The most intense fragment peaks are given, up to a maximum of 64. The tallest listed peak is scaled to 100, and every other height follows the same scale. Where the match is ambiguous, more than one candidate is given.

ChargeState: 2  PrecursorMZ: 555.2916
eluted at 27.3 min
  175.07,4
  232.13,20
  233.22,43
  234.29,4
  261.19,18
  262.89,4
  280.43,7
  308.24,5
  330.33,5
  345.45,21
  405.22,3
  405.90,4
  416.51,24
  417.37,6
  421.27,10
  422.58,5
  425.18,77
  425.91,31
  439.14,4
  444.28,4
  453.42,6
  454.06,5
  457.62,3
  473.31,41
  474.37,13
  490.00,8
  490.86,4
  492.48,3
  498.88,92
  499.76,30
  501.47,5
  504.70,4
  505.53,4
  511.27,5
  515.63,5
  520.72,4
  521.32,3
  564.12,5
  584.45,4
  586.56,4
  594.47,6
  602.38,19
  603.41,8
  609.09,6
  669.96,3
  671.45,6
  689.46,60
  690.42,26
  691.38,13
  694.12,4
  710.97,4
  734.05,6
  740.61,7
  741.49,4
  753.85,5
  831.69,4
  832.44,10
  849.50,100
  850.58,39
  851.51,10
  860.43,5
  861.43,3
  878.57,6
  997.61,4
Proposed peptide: IFC(+57.02)SEKLGR
Certainty: 99%
Calculated monoisotopic mass: 1108.5699 Da
Mass error: -1.1 ppm
Explained intensity: 71%
Bonds covered: 7 of 8
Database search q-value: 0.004
Order not shown by the fragments: K6-L7
Marked peaks:
175.07 y1
232.13 y2
473.31 y4
602.38 y5
689.46 y6
849.50 y7
425.18 y7²⁺
498.88 y8²⁺
261.19 b2
421.27 b3
878.57 b7
584.45 y5-H2O
671.45 y6-H2O
832.44 y7-NH3
416.51 y7-H2O²⁺
860.43 b7-H2O
233.22 a2
345.45 y6²⁺ or y3
474.37 y4 M+1
603.41 y5 M+1
690.42 y6 M+1
850.58 y7 M+1

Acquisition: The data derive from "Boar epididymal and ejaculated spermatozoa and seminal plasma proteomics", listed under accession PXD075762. Source species: Sus scrofa domesticus. The proteins had been digested by trypsin. Recorded with CID fragmentation (instrument: LTQ Orbitrap Velos). The fragment scans are low resolution (about ±0.5 m/z).